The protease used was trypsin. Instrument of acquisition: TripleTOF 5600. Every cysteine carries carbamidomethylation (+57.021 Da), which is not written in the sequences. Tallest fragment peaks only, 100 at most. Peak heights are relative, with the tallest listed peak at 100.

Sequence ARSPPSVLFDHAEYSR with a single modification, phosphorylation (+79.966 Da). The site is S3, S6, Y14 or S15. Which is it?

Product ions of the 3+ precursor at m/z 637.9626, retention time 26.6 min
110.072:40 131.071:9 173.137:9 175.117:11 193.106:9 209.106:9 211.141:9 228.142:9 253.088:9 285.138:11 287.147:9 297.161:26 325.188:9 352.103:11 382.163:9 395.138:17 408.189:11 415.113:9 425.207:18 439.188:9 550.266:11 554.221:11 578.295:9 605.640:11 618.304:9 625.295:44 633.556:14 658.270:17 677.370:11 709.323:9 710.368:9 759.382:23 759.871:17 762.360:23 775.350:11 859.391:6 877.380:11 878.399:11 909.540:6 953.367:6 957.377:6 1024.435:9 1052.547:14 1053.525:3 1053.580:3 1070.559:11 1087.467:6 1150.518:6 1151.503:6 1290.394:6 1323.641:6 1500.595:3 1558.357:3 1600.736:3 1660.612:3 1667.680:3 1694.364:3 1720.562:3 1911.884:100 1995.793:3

The modified residue is S3: ARS(ph)PPSVLFDHAEYSR. The ion evidence from b3 at 395.138, y13++ at 759.382 and y11 at 1323.641 matches a modified S3 and not a modification on S6. Putting the modification on S3 matches y5 at 625.295, y13++ at 759.382 and y6 at 762.360; putting it on Y14 does not. Ion evidence (y5 at 625.295, y13++ at 759.382 and y6 at 762.360) fits S3, not S15.

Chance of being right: 0.99
Matched peaks:
110.07  Imm-H
175.12  y1
228.14  b2
297.16  b3-H3PO4
395.14  b3
408.19  y3-NH3
425.21  y3
439.19  y7++
578.30  b6-H3PO4
625.30  y5
658.27  b6-H2O
677.37  b7-H3PO4
759.38  y13++
762.36  y6
775.35  b7
877.38  y7
1024.44  y8
1052.55  b10-H3PO4
1150.52  b10
1323.64  y11
1667.68  y14-NH3